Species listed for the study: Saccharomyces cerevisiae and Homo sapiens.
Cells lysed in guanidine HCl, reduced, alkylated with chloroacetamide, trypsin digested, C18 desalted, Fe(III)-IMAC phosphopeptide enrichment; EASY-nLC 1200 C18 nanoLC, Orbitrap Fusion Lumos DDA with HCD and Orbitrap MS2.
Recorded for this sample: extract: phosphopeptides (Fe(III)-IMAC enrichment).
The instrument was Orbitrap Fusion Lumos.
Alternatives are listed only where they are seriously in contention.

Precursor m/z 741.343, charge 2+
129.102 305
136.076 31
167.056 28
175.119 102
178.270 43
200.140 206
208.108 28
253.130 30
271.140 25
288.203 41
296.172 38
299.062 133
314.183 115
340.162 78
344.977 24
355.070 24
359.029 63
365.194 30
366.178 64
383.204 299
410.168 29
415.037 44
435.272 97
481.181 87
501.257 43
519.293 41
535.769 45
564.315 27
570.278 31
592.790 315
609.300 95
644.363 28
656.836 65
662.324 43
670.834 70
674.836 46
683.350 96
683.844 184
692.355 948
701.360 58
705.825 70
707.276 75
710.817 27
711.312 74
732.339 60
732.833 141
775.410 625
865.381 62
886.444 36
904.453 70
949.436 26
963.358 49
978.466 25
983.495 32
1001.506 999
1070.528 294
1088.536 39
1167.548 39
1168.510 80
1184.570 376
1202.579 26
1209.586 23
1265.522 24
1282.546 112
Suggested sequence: AKNS(ph)PEPNEFLR (99%)
Bond coverage: 10 of 11
Peak identities: 1001.506 [y_8], 692.355 [precursor-H3PO4²⁺], 775.410 [y_6], 1184.570 [y_10-H3PO4], 592.790 [y_10-H3PO4²⁺], 383.204 [b_4-H3PO4], 1070.528 [y_9-H3PO4], 200.140 [b_2], 732.833 [precursor-NH3²⁺], 314.183 [b_3], 1282.546 [y_10], 175.119 [y_1], 435.272 [y_3], 609.300 [b_6-H3PO4], 481.181 [b_4], 1168.510 [y_9], 707.276 [b_6], 904.453 [y_7], 705.825 [y_11²⁺], 656.836 [y_11-H3PO4²⁺], 732.339 [precursor-H2O²⁺], 535.769 [y_9-H3PO4²⁺], 501.257 [y_8²⁺], 288.203 [y_2], 296.172 [b_3-H2O], 886.444 [y_7-H2O], 983.495 [y_8-H2O], 564.315 [y_4], 949.436 [b_9-H3PO4], 1265.522 [y_10-NH3], 1209.586 [b_11-H3PO4]